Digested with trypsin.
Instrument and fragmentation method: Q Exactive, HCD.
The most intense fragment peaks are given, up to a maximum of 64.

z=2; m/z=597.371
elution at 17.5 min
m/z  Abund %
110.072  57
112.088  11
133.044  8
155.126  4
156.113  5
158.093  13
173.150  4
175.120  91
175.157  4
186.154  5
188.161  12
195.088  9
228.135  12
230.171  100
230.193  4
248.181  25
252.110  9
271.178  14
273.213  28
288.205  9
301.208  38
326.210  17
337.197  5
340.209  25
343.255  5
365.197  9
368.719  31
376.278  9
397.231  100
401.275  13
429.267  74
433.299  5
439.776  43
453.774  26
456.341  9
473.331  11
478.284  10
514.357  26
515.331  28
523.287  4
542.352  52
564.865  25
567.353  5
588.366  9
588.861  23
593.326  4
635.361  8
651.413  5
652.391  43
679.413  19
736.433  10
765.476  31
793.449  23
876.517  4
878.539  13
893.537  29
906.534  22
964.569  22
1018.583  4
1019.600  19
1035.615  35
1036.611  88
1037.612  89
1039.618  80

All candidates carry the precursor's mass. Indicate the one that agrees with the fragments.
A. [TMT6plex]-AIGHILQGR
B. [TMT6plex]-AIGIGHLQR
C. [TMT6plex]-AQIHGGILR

C: [TMT6plex]-AQIHGGILR. The number of matched b and y ions is 4 for A, 4 for B and 17 for C.

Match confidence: 99%
Identified fragments:
397.231: b6++
230.171: whole tag
175.120: y1+
429.267: b2+
110.072: imm. H
542.352: b3+
652.391: y6+
301.208: b1+
368.719: b5++
765.476: y7+
893.537: y8+
273.213: a1+
515.331: y5+
514.357: a3+
453.774: b7++
340.209: b4++
793.449: b6+
588.861: p-NH3++
906.534: b7+
679.413: b4+
271.178: y2-NH3+
401.275: a2+
878.539: a7+
158.093: y1-NH3+
228.135: int(GGI)
112.088: imm. R-NH3
736.433: b5+
288.205: y2+
252.110: int(HGG)
588.366: p-H2O++
195.088: int(HG)
365.197: int(IHGG)
635.361: y6-NH3+
651.413: a4+
876.517: y8-NH3+